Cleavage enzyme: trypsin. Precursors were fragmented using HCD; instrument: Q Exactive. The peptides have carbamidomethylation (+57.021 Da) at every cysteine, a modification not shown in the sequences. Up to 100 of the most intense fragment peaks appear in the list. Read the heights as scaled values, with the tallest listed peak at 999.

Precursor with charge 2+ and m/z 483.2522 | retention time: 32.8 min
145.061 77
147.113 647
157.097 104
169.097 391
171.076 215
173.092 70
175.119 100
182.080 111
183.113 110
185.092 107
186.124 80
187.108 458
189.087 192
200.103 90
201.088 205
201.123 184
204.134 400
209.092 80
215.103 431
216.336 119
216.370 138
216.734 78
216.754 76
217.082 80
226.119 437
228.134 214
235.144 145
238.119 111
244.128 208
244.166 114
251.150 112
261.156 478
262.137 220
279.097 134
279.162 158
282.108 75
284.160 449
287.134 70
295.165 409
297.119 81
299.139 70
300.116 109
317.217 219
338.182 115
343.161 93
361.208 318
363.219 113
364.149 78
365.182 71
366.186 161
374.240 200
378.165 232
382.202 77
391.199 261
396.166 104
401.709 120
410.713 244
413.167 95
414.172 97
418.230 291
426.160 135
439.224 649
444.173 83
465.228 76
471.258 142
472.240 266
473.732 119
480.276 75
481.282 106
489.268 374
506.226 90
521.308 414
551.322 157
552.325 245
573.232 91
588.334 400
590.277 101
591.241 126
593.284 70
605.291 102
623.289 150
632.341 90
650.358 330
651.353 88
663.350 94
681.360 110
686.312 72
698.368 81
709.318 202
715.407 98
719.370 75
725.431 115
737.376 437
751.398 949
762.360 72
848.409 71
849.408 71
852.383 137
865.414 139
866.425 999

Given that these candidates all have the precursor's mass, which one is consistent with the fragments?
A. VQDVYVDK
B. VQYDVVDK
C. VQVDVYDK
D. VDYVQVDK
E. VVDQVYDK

VDYVQVDK, labeled D. Per candidate, the matched b and y ions number 7 for A, 8 for B, 4 for C, 10 for D and 3 for E.

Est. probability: 0.99
Fragment assignments:
147.113	y1
187.108	a2
215.103	b2
244.128	y2-H2O
262.137	y2
343.161	int QVD
361.208	y3
378.165	b3
391.199	int YVQ
471.258	y4-H2O
472.240	y4-NH3
489.268	y4
506.226	int DYVQ
588.334	y5
605.291	b5
751.398	y6
848.409	y7-H2O
849.408	y7-H2O iso1
866.425	y7